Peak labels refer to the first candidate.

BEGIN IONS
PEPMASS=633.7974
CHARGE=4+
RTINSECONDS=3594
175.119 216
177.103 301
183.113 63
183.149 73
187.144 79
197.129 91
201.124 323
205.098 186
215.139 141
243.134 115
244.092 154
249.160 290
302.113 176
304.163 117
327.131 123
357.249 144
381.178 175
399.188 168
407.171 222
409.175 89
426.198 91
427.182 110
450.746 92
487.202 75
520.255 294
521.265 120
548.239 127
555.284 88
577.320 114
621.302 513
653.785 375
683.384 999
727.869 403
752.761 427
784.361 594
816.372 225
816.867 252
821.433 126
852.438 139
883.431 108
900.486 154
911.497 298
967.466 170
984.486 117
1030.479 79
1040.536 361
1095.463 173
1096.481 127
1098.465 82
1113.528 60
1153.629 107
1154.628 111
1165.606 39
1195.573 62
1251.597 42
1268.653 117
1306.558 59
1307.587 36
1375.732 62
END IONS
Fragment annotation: y1 175.119, y2 304.163, y3 407.171, y4 520.255, y5 621.302, y6 784.361, y7 883.431, y8 984.486, y9 1113.528, b9 1095.463, b9^2 548.239, b11 1306.558, b11^2 653.785, y8-NH3 967.466, b14-H2O^2 816.372, b14-NH3^2 816.867, int. NDP 327.131
Putative IDs:
1) MYSHPLHNDPNLETVYTLCER (99%)
Explained intensity: 35%; Bonds covered: 11 of 20; Precursor neutral mass: 2531.160 Da
Probable co-eluting peptide: QDTVWDIEEVPRPEGK (3+), giving b2 244.092, y6 683.384, y8 911.497, y9 1040.536, y10 1153.629, y11 1268.653

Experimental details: Species sampled: Mus musculus. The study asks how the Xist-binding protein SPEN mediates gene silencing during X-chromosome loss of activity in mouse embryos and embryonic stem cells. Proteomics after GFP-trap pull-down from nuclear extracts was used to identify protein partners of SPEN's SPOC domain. Enzyme used for proteolysis: trypsin. These are HCD spectra acquired on Q Exactive HF-X.